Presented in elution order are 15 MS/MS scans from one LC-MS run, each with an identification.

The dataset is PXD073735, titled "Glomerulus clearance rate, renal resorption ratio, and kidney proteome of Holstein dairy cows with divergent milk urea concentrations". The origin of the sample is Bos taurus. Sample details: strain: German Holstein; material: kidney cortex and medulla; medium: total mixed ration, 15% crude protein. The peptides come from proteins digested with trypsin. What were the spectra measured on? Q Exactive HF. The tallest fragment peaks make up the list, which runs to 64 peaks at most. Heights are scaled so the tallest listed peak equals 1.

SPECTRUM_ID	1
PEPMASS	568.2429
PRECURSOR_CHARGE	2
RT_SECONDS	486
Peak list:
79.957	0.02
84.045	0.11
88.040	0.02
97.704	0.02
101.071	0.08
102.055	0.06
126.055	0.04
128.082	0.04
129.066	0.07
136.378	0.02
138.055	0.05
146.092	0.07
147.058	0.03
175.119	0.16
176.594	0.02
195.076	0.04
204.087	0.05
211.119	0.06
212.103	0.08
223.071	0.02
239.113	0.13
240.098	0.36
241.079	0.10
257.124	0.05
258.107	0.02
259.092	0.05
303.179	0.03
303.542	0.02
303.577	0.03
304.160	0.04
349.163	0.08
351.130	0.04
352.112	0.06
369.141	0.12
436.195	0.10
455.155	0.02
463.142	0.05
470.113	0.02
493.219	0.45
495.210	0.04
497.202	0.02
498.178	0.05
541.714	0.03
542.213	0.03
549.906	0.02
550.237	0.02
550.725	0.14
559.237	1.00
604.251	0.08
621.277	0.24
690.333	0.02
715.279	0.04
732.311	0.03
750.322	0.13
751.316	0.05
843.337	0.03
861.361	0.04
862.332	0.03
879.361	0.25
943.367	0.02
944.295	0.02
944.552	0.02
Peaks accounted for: 175.119 -> y1 +R; 349.163 -> y2 +C[+71.0371]; 436.195 -> y3 +S; 493.219 -> y4 +G; 621.277 -> y5 +Q; 750.322 -> y6 +E; 879.361 -> y7 +E; 257.124 -> b2 +QQ; 604.251 -> y5-NH3; 732.311 -> y6-H2O; 862.332 -> y7-NH3; 495.210 -> y8-H2O^2; 239.113 -> b2-H2O; 240.098 -> b2-NH3; 369.141 -> b3-NH3; 497.202 -> b4-H2O; 498.178 -> b4-NH3; 101.071 -> a1; 559.237 -> p-H2O^2; 241.079 -> int. EE-H2O; 258.107 -> int. QE; 259.092 -> int. EE; 84.045 -> immonium E-H2O; 102.055 -> immonium E
Shortlist: {"QQEEQGSC[+71.0371]R": "99%"}

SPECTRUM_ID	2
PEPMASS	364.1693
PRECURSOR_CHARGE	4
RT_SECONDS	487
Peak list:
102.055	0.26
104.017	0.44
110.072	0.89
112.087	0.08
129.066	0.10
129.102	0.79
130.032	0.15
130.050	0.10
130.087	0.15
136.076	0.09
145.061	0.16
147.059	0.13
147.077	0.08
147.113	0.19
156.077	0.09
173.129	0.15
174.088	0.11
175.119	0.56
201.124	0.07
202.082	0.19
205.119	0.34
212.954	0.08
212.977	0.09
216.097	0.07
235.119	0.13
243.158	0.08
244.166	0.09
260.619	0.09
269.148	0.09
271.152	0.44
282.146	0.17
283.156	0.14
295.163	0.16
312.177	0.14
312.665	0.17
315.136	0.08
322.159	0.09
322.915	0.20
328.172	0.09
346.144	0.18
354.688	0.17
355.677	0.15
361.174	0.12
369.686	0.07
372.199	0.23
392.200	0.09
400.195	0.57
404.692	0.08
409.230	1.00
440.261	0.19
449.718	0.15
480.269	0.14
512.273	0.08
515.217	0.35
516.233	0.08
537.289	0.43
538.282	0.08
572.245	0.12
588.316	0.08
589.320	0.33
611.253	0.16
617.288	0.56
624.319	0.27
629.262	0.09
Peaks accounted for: 175.119 -> y1 +R; 312.177 -> y2 +H; 409.230 -> y3 +P; 205.119 -> y3^2; 480.269 -> y4 +A; 537.289 -> y5 +G; 269.148 -> y5^2; 624.319 -> y6 +S; 312.665 -> y6^2; 369.686 -> y7^2 +N; 271.152 -> b3 +RGG; 400.195 -> b4 +E; 515.217 -> b5 +D; 572.245 -> b6 +G; 629.262 -> b7 +G; 315.136 -> b7^2; 392.200 -> y3-NH3; 361.174 -> y7-NH3^2; 404.692 -> y8-NH3^2; 611.253 -> b7-H2O; 243.158 -> a3; 372.199 -> a4; 129.066 -> int. GA; 145.061 -> int. GS; 174.088 -> int. SN-CO; 202.082 -> int. SN; 216.097 -> int. SGA; 235.119 -> int. PH; 102.055 -> immonium E; 110.072 -> immonium H; 112.087 -> immonium R-NH3
Shortlist: {"RGGEDGGSNSGAPHR": "99%"}

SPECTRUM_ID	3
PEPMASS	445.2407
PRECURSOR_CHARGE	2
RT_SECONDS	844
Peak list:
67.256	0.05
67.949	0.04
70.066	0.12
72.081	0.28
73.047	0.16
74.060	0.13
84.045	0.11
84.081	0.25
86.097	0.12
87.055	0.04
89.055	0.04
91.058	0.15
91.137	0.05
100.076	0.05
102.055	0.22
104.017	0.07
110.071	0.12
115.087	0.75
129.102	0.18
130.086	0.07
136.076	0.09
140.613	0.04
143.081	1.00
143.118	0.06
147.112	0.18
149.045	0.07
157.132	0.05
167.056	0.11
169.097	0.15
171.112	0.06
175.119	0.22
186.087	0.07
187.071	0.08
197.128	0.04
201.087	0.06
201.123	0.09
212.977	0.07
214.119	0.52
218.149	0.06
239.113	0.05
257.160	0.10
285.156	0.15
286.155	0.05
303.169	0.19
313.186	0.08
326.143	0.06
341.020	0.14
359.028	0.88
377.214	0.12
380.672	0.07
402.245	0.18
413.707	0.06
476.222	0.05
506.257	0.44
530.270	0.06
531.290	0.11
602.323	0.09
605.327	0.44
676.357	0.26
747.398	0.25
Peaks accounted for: 147.112 -> y1 +K; 605.327 -> y7; 303.169 -> y7^2; 676.357 -> y8 +A; 747.398 -> y9 +A; 143.081 -> b2 +AA; 214.119 -> b3 +A; 285.156 -> b4 +A; 129.102 -> y1-H2O; 130.086 -> y1-NH3; 115.087 -> a2; 257.160 -> a4; 74.060 -> immonium T; 84.081 -> immonium K-NH3
Shortlist: {"AAAAAAASGTK": "90%"}

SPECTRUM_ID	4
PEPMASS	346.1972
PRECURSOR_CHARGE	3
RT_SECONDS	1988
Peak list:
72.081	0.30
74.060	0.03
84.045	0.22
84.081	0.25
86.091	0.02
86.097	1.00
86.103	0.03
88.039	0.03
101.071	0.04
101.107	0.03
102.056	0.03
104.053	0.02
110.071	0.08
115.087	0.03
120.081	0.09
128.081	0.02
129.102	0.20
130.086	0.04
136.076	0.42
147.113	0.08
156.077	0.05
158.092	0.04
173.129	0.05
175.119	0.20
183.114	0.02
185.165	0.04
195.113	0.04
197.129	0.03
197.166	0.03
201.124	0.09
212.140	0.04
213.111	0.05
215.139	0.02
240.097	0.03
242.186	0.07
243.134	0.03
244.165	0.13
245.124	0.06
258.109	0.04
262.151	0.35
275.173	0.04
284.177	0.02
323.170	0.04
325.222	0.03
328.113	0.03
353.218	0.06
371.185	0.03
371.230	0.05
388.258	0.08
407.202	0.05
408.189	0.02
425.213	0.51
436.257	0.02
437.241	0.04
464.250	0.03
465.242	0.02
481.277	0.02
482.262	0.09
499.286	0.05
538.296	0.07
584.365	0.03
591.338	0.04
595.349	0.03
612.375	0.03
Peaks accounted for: 175.119 -> y1 +R; 262.151 -> y2 +S; 425.213 -> y3 +Y; 213.111 -> y3^2; 538.296 -> y4 +L; 242.186 -> b2 +KL; 371.230 -> b3 +E; 499.286 -> b4 +Q; 612.375 -> b5 +L; 158.092 -> y1-NH3; 245.124 -> y2-NH3; 407.202 -> y3-H2O; 408.189 -> y3-NH3; 353.218 -> b3-H2O; 481.277 -> b4-H2O; 482.262 -> b4-NH3; 595.349 -> b5-NH3; 101.107 -> a1; 215.139 -> int. LE-CO; 240.097 -> int. EQ-H2O; 243.134 -> int. LE; 258.109 -> int. EQ; 84.045 -> immonium E-H2O; 84.081 -> immonium K-NH3; 86.097 -> immonium L/I; 101.071 -> immonium Q; 102.056 -> immonium E; 136.076 -> immonium Y
Shortlist: {"KLEQLYSR": "99%"}

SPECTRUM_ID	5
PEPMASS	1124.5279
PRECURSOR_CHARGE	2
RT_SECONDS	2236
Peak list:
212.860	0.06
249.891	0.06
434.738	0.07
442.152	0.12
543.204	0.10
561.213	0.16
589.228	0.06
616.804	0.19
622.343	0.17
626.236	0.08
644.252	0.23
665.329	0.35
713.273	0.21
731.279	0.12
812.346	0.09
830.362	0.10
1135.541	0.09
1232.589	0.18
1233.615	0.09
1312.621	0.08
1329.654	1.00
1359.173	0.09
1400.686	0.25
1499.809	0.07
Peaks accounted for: 622.343 -> y6; 1135.541 -> y11; 1232.589 -> y12 +P; 616.804 -> y12^2; 1329.654 -> y13 +P; 665.329 -> y13^2; 1400.686 -> y14 +A; 561.213 -> b6; 1312.621 -> y13-NH3; 442.152 -> b5-H2O; 543.204 -> b6-H2O; 644.252 -> b7-H2O; 731.279 -> b8-H2O; 830.362 -> b9-H2O
Shortlist: {"[+42.0106]-SGDTGTTSVAPPPGETEPGHGVR": "90%"}

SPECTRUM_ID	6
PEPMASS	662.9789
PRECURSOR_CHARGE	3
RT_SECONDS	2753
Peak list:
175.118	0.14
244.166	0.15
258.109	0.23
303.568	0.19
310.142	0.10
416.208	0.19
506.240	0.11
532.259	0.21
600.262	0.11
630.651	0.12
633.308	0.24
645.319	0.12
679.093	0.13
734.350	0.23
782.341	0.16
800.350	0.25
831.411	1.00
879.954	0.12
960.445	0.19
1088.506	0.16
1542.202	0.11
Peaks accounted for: 175.118 -> y1 +R; 532.259 -> y4 +GNW; 633.308 -> y5 +T; 734.350 -> y6 +T; 831.411 -> y7 +P; 416.208 -> y7^2; 960.445 -> y8 +E; 1088.506 -> y9 +Q; 800.350 -> b11; 782.341 -> b11-H2O; 258.109 -> int. QE
Shortlist: {"AASGGGGVGDAVQEPTTGNWR": "90%"}

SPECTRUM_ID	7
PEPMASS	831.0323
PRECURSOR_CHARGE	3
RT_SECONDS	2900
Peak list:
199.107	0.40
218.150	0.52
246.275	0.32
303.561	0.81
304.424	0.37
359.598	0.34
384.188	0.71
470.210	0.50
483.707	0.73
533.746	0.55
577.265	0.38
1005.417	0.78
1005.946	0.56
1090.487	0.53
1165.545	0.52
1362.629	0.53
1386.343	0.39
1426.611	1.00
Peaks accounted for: 218.150 -> y2 +AK; 1165.545 -> y10; 1426.611 -> y12 +SC[+71.0371]; 199.107 -> b2 +TP; 384.188 -> b4 +NA; 483.707 -> b9^2
Shortlist: {"TPNAVDGC[+71.0371]HVSC[+71.0371]SELM[+15.9949]ENDIAK": "90%"}

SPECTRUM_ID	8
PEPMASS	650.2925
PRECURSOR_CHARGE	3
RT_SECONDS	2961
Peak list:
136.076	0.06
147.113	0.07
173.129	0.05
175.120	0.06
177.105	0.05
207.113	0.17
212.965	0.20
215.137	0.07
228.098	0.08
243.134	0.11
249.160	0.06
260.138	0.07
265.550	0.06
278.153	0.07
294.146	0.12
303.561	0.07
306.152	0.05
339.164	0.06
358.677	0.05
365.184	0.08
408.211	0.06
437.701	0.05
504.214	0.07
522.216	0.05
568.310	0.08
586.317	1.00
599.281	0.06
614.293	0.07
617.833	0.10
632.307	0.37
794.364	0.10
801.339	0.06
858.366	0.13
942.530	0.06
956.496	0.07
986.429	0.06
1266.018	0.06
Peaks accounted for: 147.113 -> y1 +K; 294.146 -> y2 +M[+15.9949]; 365.184 -> y3 +A; 599.281 -> y5 +SF; 801.339 -> y7 +SD; 858.366 -> y8 +G; 986.429 -> y10 +GA; 794.364 -> y8-CH4SO; 228.098 -> b3-H2O
Shortlist: {"ASSIC[+71.0371]ISETGAGSDSFAM[+15.9949]K": "90%"}

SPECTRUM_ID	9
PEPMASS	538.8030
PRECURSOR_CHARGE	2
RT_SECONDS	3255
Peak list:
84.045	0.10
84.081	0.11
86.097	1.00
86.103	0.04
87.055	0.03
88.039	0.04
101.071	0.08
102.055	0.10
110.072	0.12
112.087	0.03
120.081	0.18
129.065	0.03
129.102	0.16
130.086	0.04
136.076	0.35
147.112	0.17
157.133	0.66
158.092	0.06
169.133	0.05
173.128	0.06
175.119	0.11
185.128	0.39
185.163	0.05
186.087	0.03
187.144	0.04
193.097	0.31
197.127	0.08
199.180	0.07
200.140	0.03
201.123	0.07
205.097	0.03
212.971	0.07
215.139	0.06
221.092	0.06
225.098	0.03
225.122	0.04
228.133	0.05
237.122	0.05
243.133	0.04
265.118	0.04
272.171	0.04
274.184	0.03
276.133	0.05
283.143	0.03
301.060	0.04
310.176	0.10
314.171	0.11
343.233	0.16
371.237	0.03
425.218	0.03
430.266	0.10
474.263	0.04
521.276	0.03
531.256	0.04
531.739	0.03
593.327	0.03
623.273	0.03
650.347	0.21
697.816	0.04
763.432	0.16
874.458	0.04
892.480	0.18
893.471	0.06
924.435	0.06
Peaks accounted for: 147.112 -> y1 +K; 343.233 -> y3 +PV; 430.266 -> y4 +S; 593.327 -> y5 +Y; 650.347 -> y6 +G; 763.432 -> y7 +L; 892.480 -> y8 +E; 185.128 -> b2 +AI; 314.171 -> b3 +E; 129.102 -> y1-H2O; 130.086 -> y1-NH3; 874.458 -> y8-H2O; 157.133 -> a2; 169.133 -> int. PV-CO; 193.097 -> int. GY-CO; 197.127 -> int. PV; 215.139 -> int. IE-CO; 221.092 -> int. GY; 225.122 -> int. IE-H2O; 243.133 -> int. IE; 84.045 -> immonium E-H2O; 84.081 -> immonium K-NH3; 86.097 -> immonium L/I; 102.055 -> immonium E; 136.076 -> immonium Y
Shortlist: {"AIELGYSPVK": "99%"}

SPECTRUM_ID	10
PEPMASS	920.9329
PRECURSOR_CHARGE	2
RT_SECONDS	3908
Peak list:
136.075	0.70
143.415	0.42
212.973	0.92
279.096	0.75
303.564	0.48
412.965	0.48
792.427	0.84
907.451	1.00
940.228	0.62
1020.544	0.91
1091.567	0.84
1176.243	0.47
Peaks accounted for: 792.427 -> y7; 907.451 -> y8 +D; 1020.544 -> y9 +I; 1091.567 -> y10 +A; 279.096 -> b2 +YD; 136.075 -> immonium Y
Shortlist: {"YDIGDGEAIDGQSLM[+15.9949]IK": "90%"}

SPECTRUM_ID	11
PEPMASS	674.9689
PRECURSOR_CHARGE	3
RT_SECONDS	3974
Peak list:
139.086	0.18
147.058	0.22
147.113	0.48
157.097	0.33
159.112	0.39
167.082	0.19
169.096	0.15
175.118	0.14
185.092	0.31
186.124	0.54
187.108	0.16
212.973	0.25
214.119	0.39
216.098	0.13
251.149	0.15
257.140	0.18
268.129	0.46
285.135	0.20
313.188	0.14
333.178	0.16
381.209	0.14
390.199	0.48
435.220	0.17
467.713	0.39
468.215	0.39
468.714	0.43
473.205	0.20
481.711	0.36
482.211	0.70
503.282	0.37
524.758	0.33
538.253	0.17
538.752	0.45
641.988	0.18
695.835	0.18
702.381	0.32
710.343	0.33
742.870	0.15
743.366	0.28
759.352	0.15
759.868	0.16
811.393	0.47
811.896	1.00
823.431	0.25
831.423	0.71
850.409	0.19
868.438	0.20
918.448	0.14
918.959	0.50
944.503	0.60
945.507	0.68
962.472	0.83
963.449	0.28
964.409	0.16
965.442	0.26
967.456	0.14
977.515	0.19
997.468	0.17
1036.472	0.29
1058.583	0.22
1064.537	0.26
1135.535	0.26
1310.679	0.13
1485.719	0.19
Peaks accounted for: 147.113 -> y1 +K; 435.220 -> y4 +SNS; 710.343 -> y6 +FQ; 823.431 -> y7 +L; 997.468 -> y8 +C[+71.0371]; 187.108 -> b2 +SV; 169.096 -> b2-H2O; 159.112 -> a2
Shortlist: {"SVTDC[+71.0371]TSNFC[+71.0371]LFQSNSK": "90%"}

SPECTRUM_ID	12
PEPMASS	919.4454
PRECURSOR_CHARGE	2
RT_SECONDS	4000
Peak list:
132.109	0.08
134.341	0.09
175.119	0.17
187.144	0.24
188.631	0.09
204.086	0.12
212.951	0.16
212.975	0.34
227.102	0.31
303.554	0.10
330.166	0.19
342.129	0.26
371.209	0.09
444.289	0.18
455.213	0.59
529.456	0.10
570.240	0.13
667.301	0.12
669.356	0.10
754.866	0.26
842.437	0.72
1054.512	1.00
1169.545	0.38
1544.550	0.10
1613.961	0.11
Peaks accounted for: 175.119 -> y1 +R; 444.289 -> y4 +LGV; 842.437 -> y8; 1054.512 -> y10 +PD; 1169.545 -> y11 +D; 754.866 -> y14^2 +PEL; 330.166 -> b3 +TLD; 187.144 -> a2; 227.102 -> int. PE; 342.129 -> int. DPE; 455.213 -> int. LDPE
Shortlist: {"TLDPELDPDPEGDLGVR": "90%"}

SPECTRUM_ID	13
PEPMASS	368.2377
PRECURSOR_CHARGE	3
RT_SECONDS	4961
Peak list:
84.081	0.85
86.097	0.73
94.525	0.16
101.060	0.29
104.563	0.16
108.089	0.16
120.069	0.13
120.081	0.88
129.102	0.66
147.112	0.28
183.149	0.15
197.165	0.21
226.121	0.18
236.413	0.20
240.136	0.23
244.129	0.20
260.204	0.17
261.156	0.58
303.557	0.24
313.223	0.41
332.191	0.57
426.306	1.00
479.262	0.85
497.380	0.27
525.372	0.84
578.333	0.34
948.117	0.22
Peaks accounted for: 147.112 -> y1 +K; 261.156 -> y2 +N; 332.191 -> y3 +A; 479.262 -> y4 +F; 240.136 -> y4^2; 578.333 -> y5 +V; 313.223 -> b3 +KAI; 426.306 -> b4 +L; 525.372 -> b5 +V; 129.102 -> y1-H2O; 244.129 -> y2-NH3; 497.380 -> a5; 84.081 -> immonium K-NH3; 86.097 -> immonium L/I; 120.081 -> immonium F
Shortlist: {"KAILVVFANK": "99%"}

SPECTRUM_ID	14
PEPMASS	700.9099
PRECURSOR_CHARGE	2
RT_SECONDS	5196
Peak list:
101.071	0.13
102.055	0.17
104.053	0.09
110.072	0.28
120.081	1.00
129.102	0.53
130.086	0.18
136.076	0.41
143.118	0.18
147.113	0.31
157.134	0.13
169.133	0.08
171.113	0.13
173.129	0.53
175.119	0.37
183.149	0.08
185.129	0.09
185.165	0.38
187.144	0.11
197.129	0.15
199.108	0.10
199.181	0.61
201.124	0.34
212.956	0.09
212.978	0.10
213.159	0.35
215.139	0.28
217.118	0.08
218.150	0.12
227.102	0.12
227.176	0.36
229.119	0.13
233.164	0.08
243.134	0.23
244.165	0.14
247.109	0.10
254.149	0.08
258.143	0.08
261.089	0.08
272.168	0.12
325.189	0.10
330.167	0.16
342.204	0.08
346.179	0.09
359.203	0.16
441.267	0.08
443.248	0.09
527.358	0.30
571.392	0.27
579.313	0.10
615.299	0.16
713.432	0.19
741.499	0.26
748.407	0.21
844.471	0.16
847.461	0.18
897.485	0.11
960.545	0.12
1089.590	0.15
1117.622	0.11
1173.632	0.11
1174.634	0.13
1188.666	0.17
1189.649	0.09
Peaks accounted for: 175.119 -> y1 +R; 272.168 -> y2 +P; 359.203 -> y3 +S; 748.407 -> y6 +EFI; 847.461 -> y7 +V; 960.545 -> y8 +L; 1089.590 -> y9 +E; 1188.666 -> y10 +V; 213.159 -> b2 +IV; 441.267 -> b4 +VE; 185.165 -> a2; 342.204 -> int. VEL; 102.055 -> immonium E; 120.081 -> immonium F
Shortlist: {"IVVELVEFISPR": "99%"}

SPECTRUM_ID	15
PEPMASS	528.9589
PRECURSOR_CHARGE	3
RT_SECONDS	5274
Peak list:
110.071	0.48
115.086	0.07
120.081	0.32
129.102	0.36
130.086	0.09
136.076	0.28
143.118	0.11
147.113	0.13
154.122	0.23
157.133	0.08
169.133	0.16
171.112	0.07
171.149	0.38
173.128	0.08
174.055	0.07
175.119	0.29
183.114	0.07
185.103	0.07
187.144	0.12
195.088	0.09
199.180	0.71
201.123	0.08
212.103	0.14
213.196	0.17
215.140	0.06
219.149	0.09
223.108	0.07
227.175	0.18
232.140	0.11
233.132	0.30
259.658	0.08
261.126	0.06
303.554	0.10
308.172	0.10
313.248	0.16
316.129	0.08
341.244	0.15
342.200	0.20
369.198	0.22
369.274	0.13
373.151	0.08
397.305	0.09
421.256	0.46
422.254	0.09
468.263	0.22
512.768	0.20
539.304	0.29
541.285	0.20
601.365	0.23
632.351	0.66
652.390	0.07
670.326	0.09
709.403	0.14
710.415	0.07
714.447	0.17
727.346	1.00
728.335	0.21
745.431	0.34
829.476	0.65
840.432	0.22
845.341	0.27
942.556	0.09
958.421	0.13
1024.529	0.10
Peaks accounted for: 175.119 -> y1 +R; 541.285 -> y5; 670.326 -> y6 +E; 727.346 -> y7 +G; 840.432 -> y8 +L; 195.088 -> b2 +HG; 308.172 -> b3 +L; 421.256 -> b4 +I; 259.658 -> b5^2 +P; 632.351 -> b6 +N; 745.431 -> b7 +L; 110.071 -> immonium H
Shortlist: {"HGLIPNLLGEGTHAR": "99%"}